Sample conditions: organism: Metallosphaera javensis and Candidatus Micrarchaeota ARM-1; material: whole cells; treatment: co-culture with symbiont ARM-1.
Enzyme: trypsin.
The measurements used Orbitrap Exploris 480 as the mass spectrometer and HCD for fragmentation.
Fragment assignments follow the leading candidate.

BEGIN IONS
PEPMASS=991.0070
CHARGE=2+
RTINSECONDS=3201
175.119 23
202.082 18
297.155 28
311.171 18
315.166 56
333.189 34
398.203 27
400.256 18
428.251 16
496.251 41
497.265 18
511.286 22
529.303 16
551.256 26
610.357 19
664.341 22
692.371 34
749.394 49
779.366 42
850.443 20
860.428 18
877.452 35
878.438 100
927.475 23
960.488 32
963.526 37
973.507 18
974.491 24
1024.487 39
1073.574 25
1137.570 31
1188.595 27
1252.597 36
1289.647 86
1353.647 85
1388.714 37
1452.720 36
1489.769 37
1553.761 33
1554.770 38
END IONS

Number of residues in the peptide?
18 residues.

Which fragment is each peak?
y1 175.119
y3 333.189
y4 496.251
y6 692.371
y7 749.394
y8 877.452
y9 1024.487
y10 1137.570
y11 1252.597
y12 1353.647
y13 1452.720
y14 1553.761
b3 315.166
b4 428.251
b5 529.303
b12 1289.647
y8-NH3 860.428
y9-CH4SO 960.488
y10-CH4SO 1073.574
y11-CH4SO 1188.595
y13-CH4SO 1388.714
y14-CH4SO 1489.769
b3-H2O 297.155
b5-H2O 511.286
b6-H2O 610.357
a4 400.256
int. SN 202.082
y14 isotope 1554.770

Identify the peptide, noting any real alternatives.
LSNLTVTDIM[+15.9949]QGPVYGTR (near certain)

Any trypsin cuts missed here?
The peptide contains none.

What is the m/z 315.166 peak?
m/z 315.166 corresponds to b3, i.e. the first 3 residues (LSN), charge 1+.

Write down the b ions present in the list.
b3, b4, b5 and b12.

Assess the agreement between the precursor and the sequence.
The mass error is +0.4 ppm, as the calculated m/z is 991.0066.